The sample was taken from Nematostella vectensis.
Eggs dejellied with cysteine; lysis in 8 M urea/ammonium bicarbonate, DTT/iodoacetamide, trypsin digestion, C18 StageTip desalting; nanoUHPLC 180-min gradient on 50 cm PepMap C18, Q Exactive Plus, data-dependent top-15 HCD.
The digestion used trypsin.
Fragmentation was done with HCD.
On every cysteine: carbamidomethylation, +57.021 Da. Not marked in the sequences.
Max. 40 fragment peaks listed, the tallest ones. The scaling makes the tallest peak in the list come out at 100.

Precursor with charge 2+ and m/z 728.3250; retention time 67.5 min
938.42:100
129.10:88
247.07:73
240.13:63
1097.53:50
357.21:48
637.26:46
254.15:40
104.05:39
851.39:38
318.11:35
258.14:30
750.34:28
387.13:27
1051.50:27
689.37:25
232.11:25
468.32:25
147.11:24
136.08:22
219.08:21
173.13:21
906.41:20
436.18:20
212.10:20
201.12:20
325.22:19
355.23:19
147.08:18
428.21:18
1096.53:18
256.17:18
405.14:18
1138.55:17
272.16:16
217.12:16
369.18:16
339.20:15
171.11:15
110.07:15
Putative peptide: MDASLSTLSNCEK
Match probability: 99%
Share of listed intensity explained: 60% | Backbone bonds with an ion: 9 of 12 | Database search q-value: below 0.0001 | Protein: Dynein axonemal light chain 1 (NEMVEDRAFT_v1g199963, A7RP35) | Protein positions: 40-52 | Organism: Nematostella vectensis | Residues the ladder does not order: M1-D2, S9-N10, C11-E12
Ion assignments:
| m/z | ion |
|---|---|
| 938.42 | y8 |
| 129.10 | y1-H2O |
| 247.07 | b2 |
| 637.26 | y5 |
| 254.15 | int(ASL-H2O) |
| 104.05 | immonium M |
| 851.39 | y7 |
| 318.11 | b3 |
| 258.14 | y2-H2O |
| 750.34 | y6 |
| 387.13 | b4-H2O |
| 1051.50 | y9 |
| 147.11 | y1 |
| 219.08 | a2 |
| 173.13 | int(SL-CO) |
| 436.18 | y3 |
| 201.12 | int(SL) |
| 405.14 | b4 |
| 1138.55 | y10 |
| 272.16 | int(ASL) |